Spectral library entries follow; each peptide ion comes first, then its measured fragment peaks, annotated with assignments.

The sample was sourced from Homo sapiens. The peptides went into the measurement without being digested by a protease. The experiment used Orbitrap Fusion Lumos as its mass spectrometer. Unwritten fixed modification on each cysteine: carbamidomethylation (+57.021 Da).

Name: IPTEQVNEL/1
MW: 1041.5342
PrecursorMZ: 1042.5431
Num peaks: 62
101.071 3 imm Q
103.472 2
118.557 3
119.458 3
123.887 3
144.001 3
150.282 3
153.378 3
171.112 8
173.209 4
183.149 9 a2
199.107 15
206.113 4
211.143 17 b2
228.133 9
240.097 8
243.133 6 y2-H2O
243.506 4
244.092 9
258.107 16
310.138 20 internal-PTE-H2O
312.191 12 b3
325.114 6
328.149 33 internal-PTE
339.165 9
345.176 11
357.176 13 y3-H2O
359.154 16 internal-TEQ
411.422 5
413.238 6 a4
423.224 10 b4-H2O
428.214 10
441.233 29 b4
453.208 6
454.190 8
456.208 100 internal-PTEQ
458.259 34
471.216 7 internal-EQVN
527.281 17
537.269 11
541.299 14 a5
541.383 7
551.282 11 b5-H2O
552.269 6 b5-NH3
555.277 52 internal-PTEQV
569.292 67 b5
623.337 11
640.366 37 a6
644.173 6
650.245 7
668.361 34 b6
669.320 17 internal-PTEQVN
745.752 7
750.574 7
781.331 13
782.403 20 b7
798.362 22
894.417 8 b8-NH3
911.445 18 b8
912.434 11 y8-NH3
929.449 17 y8
952.943 7
Est. probability: 99%

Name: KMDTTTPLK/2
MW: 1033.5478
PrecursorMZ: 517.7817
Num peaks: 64
101.107 3 a1
104.070 3
122.081 6
129.102 80 y1-H2O
130.086 12 y1-NH3
147.113 20 y1
167.118 2
183.148 2
199.107 2 internal-TP
200.139 3
215.121 4
225.104 2
226.154 6
243.116 2 b2-NH3
260.142 4 b2
260.196 3 y2
324.681 5
357.249 27 y3
375.168 4 b3
377.925 2
411.202 3
439.928 2
452.256 2
458.295 5 y4
459.730 2
473.782 2
483.121 2
485.287 5
485.790 6
486.601 2
488.781 5
489.715 2
496.323 4
499.616 2
500.262 4
508.774 3 precursor-H2O²⁺
531.991 2
551.845 2
554.361 3
559.342 3 y5
560.357 2
564.366 3
583.375 2
617.262 3
623.154 2
634.742 2
642.289 3
649.358 17
660.300 11 b6-H2O
660.391 15 y6
678.310 22 b6
700.217 2
757.409 3 y7-H2O
775.419 58 y7
792.429 4
870.442 4 b8-H2O
888.445 20 b8
906.458 100 y8
916.446 2
931.449 3
976.551 4
1015.586 9
1017.525 67
1028.897 3
Est. probability: 99%